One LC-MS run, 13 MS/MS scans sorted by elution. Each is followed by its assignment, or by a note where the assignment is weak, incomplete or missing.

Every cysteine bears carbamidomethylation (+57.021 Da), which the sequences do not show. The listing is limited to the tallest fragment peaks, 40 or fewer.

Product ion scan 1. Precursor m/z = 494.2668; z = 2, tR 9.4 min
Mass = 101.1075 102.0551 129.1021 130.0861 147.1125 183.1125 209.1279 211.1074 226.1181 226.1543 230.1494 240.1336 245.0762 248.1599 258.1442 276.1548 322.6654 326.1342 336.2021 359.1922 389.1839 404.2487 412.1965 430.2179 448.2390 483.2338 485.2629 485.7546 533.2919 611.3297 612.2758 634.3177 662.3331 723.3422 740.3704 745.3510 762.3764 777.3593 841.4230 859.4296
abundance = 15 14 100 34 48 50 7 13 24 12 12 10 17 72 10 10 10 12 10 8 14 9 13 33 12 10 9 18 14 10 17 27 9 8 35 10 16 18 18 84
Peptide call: KPQWAQ(deam)TK
P(correct): 0.99
Interpreted peaks: a1+ 101.1075, y1-H2O+ 129.1021, y1-NH3+ 130.0861, y1+ 147.1125, b2-NH3+ 209.1279, internal PQ 226.1181, b2+ 226.1543, y2-H2O+ 230.1494, y2+ 248.1599, b3-H2O+ 336.2021, y3-H2O+ 359.1922, internal PQW 412.1965, y7++ 430.2179, y4+ 448.2390, internal PQWA 483.2338, p-H2O++ 485.2629, p-NH3++ 485.7546, b5+ 611.3297, internal PQWAQ(deam) 612.2758, y5+ 634.3177, b6-NH3+ 723.3422, b6+ 740.3704, y6-NH3+ 745.3510, y6+ 762.3764, b7+ 841.4230, y7+ 859.4296

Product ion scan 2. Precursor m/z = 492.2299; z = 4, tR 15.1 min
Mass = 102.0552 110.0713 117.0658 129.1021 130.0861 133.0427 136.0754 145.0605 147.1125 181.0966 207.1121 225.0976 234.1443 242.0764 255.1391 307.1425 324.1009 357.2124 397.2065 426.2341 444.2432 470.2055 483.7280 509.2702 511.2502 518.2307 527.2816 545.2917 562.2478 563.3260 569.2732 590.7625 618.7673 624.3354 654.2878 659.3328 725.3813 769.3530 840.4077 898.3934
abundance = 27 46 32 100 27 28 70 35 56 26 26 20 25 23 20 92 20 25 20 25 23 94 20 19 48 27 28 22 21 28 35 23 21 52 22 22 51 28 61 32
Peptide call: KLDSTNANSHEGE(me)VYCK
P(correct): 0.85
Interpreted peaks: imm E 102.0552, imm H 110.0713, y1-H2O+ 129.1021, y1-NH3+ 130.0861, imm C(cam) 133.0427, imm Y 136.0754, y1+ 147.1125, internal SH 225.0976, y2+ 307.1425, internal YC 324.1009, b3+ 357.2124, b4-H2O+ 426.2341, b4+ 444.2432, y3+ 470.2055, y8++ 518.2307, b5-H2O+ 527.2816, b5+ 545.2917, y4+ 569.2732, b11-NH3++ 590.7625, y10++ 618.7673, y11++ 654.2878, b6+ 659.3328, y6+ 769.3530, y7+ 898.3934

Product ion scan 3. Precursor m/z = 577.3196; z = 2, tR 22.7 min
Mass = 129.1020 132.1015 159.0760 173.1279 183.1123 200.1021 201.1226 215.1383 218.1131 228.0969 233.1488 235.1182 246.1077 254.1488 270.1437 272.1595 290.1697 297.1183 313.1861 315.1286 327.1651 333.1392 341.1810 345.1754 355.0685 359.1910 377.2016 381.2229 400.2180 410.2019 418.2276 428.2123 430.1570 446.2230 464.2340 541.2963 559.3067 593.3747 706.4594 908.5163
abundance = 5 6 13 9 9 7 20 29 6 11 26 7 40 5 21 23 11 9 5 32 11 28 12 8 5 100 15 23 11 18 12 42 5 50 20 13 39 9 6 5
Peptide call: SGTSDIVLPHK
P(correct): 0.90
Interpreted peaks: y1-H2O+ 129.1020, a3+ 218.1131, b3-H2O+ 228.0969, b3+ 246.1077, b4-H2O+ 315.1286, b4+ 333.1392, y3+ 381.2229, b5-H2O+ 430.1570, y5+ 593.3747, y6+ 706.4594, y8+ 908.5163

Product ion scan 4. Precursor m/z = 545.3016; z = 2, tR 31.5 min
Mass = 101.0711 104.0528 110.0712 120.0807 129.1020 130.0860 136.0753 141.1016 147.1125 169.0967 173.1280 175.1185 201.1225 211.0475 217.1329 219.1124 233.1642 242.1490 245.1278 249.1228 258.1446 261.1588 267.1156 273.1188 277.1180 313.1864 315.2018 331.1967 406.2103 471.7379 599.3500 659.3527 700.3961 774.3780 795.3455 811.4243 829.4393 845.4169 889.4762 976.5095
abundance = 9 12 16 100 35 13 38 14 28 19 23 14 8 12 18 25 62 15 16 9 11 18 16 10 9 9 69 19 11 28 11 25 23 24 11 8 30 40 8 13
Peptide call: IFETGNIPAK
P(correct): 0.99
Interpreted peaks: imm F 120.0807, y1-H2O+ 129.1020, y1-NH3+ 130.0860, internal PA-CO 141.1016, y1+ 147.1125, internal PA 169.0967, y2-NH3+ 201.1225, a2+ 233.1642, internal FE-CO 249.1228, b2+ 261.1588, internal TGN 273.1188, internal FE 277.1180, y3+ 315.2018, y6+ 599.3500, y7+ 700.3961, y8-H2O+ 811.4243, y8+ 829.4393, y9+ 976.5095

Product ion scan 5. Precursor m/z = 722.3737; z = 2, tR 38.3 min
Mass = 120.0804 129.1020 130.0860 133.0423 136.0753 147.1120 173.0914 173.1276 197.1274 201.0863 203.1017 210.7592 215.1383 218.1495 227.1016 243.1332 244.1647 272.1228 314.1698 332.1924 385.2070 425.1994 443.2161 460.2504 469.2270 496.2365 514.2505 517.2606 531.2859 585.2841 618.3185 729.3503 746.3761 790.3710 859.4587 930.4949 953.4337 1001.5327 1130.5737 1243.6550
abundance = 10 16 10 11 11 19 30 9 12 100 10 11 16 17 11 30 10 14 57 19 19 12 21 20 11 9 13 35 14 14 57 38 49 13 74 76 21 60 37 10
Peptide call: AELEAALQSAQNAK
P(correct): 0.99
Interpreted peaks: y1-H2O+ 129.1020, y1-NH3+ 130.0860, y1+ 147.1120, a2+ 173.0914, b2+ 201.0863, internal EL-CO 215.1383, y2+ 218.1495, internal EL 243.1332, internal EAA 272.1228, b3+ 314.1698, y3+ 332.1924, internal LEAA 385.2070, b4-H2O+ 425.1994, b4+ 443.2161, y4+ 460.2504, b5-H2O+ 496.2365, b5+ 514.2505, y5+ 531.2859, b6+ 585.2841, y6+ 618.3185, y7-NH3+ 729.3503, y7+ 746.3761, y8+ 859.4587, y9+ 930.4949, y10+ 1001.5327, y11+ 1130.5737, y12+ 1243.6550

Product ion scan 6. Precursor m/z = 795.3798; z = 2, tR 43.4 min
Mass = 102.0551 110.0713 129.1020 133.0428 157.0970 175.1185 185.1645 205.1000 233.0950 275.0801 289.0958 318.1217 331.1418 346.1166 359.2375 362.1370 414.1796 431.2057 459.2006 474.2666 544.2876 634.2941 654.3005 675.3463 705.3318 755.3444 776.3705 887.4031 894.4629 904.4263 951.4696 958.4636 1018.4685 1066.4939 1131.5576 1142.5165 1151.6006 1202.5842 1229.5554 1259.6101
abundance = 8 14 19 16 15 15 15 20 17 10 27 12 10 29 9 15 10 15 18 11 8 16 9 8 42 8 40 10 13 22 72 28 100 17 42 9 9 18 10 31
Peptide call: IGCAAVNQAACDLAR
P(correct): 0.75
Interpreted peaks: imm C(cam) 133.0428, y1+ 175.1185, internal GCA 289.0958, b3+ 331.1418, y3+ 359.2375, y4+ 474.2666, y5+ 634.2941, y6+ 705.3318, y7+ 776.3705, y8-NH3+ 887.4031, y8+ 904.4263, y9+ 1018.4685, y12+ 1259.6101

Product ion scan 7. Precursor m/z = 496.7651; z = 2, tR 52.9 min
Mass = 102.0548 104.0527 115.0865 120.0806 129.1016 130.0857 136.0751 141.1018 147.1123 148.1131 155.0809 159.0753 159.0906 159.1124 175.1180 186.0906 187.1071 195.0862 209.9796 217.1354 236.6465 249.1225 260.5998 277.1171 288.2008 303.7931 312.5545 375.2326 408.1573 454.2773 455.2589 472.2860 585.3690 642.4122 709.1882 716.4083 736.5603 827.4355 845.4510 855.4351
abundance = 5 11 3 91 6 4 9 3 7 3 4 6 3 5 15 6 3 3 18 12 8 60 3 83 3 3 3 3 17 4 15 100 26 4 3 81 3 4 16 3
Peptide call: FEMIPSLR
P(correct): 0.99
Interpreted peaks: imm E 102.0548, imm M 104.0527, imm F 120.0806, y1+ 175.1180, y4++ 236.6465, a2+ 249.1225, b2+ 277.1171, y2+ 288.2008, y3+ 375.2326, b3+ 408.1573, y4-H2O+ 454.2773, y4-NH3+ 455.2589, y4+ 472.2860, y5+ 585.3690, y6+ 716.4083, y7-H2O+ 827.4355, y7+ 845.4510

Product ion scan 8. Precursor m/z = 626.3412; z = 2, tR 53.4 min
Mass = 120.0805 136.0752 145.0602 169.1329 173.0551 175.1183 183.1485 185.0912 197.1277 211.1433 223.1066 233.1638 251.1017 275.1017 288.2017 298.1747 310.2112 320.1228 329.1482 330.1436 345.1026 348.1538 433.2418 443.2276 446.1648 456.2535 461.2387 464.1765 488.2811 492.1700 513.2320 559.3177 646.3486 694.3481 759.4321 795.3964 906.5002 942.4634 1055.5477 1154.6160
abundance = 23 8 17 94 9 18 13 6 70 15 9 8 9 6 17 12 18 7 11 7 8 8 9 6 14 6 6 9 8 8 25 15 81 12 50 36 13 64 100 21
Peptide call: PVLFTNEYLR
P(correct): 0.99
Interpreted peaks: imm F 120.0805, imm Y 136.0752, a2+ 169.1329, y1+ 175.1183, b2+ 197.1277, y2+ 288.2017, b3+ 310.2112, y5+ 694.3481, y6+ 795.3964, y7+ 942.4634, y8+ 1055.5477, y9+ 1154.6160

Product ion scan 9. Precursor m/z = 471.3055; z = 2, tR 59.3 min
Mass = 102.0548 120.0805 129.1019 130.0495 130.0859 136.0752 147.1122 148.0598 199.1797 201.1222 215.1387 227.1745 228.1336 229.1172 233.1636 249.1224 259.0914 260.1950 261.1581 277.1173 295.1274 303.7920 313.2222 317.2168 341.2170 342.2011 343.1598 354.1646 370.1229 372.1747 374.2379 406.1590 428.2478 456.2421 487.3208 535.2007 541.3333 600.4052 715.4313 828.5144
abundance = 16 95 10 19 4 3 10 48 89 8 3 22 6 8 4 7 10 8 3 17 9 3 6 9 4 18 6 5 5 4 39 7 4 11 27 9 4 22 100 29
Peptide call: LLN(deam)IIGGLK
P(correct): 0.99
Interpreted peaks: y1-H2O+ 129.1019, y1-NH3+ 130.0859, y1+ 147.1122, a2+ 199.1797, internal LN(deam)-CO 201.1222, b2+ 227.1745, internal IGG 228.1336, internal LN(deam) 229.1172, y2+ 260.1950, y3+ 317.2168, internal IIGG 341.2170, b3+ 342.2011, y4+ 374.2379, y5+ 487.3208, y6+ 600.4052, y7+ 715.4313, y8+ 828.5144

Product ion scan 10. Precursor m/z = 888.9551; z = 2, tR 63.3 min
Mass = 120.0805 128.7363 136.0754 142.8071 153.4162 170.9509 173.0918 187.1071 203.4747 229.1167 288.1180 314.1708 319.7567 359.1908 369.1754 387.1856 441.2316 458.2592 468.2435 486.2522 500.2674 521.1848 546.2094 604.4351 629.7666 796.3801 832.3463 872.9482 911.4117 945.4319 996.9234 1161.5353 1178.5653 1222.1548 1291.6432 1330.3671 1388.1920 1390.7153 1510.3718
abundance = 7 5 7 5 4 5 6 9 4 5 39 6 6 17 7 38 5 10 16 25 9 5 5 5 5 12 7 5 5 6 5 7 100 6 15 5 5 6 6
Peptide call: TADVVIPGLDNYGDLSK
P(correct): 0.90
Interpreted peaks: imm Y 136.0754, b2+ 173.0918, internal LD 229.1167, b3+ 288.1180, internal DVV 314.1708, a4+ 359.1908, b4-H2O+ 369.1754, b4+ 387.1856, a5+ 458.2592, b5-H2O+ 468.2435, b5+ 486.2522, y7+ 796.3801, y8+ 911.4117, y11-NH3+ 1161.5353, y11+ 1178.5653, y12+ 1291.6432, y13+ 1390.7153

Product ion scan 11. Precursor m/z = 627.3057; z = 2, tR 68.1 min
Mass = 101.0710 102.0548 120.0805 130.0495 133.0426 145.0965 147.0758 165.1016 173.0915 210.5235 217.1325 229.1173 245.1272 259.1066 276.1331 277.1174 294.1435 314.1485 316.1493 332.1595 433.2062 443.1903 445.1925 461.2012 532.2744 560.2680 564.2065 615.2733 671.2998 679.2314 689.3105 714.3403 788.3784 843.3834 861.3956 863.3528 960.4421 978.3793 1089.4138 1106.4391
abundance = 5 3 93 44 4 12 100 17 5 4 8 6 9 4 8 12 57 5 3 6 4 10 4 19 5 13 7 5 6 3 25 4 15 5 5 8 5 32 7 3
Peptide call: TAPFSEVEVFQ
P(correct): 0.85
Interpreted peaks: imm Q 101.0710, imm E 102.0548, imm F 120.0805, y1-NH3+ 130.0495, a2+ 145.0965, y1+ 147.0758, b2+ 173.0915, internal PF-CO 217.1325, internal EV 229.1173, internal PF 245.1272, y2-H2O+ 276.1331, y2-NH3+ 277.1174, y2+ 294.1435, internal PFS-H2O 314.1485, internal SEV 316.1493, internal PFS 332.1595, internal SEVE 445.1925, internal PFSE 461.2012, internal PFSEV 560.2680, b6-H2O+ 615.2733, internal PFSEVE 689.3105, b7-H2O+ 714.3403, b8-H2O+ 843.3834, b8+ 861.3956

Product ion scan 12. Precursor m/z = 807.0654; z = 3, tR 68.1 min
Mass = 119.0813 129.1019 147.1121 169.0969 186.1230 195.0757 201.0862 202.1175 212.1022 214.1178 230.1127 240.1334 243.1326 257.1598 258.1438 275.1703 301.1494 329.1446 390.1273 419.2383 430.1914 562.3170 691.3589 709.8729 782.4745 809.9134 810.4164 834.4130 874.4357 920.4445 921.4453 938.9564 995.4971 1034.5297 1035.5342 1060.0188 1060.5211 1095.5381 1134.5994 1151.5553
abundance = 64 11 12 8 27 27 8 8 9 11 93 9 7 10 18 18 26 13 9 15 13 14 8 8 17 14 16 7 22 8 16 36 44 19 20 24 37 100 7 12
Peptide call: no peptide assigned

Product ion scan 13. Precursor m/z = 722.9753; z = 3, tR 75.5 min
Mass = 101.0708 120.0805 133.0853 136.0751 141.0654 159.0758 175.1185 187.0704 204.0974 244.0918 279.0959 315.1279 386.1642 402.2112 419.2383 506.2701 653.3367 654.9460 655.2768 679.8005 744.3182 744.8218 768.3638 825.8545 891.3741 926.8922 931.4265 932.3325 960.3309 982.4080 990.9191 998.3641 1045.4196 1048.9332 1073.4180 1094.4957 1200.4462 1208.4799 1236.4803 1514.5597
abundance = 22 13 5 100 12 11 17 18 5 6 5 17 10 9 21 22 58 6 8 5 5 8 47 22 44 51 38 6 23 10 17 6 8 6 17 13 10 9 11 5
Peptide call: ADQAMYEELYYDFSPFR with a sodium ion in place of a proton (+21.982 Da) (unlocalised)
P(correct): 0.90
Interpreted peaks: imm Q 101.0708, imm F 120.0805, imm Y 136.0751, a2+ 159.0758, y1+ 175.1185, b2+ 187.0704, internal DQ 244.0918, internal YD 279.0959, b3+ 315.1279, b4+ 386.1642, y3-NH3+ 402.2112, y3+ 419.2383, y4+ 506.2701, y5+ 653.3367, y10++ 679.8005, y11++ 744.3182, y11++ 13C 744.8218, y6+ 768.3638, y12++ 825.8545, y13++ 891.3741, y14++ 926.8922, y7+ 931.4265, a8+ 932.3325, b8+ 960.3309, y15-NH3++ 982.4080, y15++ 990.9191, a9+ 1045.4196, b9+ 1073.4180, y8+ 1094.4957, a10+ 1208.4799, b10+ 1236.4803, b12+ 1514.5597

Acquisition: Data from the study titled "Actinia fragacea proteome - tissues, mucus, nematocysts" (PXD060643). Organism: Actinia fragacea. Experimental condition: extract: SDT buffer protein extract, trypsin digest. Cleavage enzyme: trypsin. Measurements were performed with Q Exactive HF as the instrument.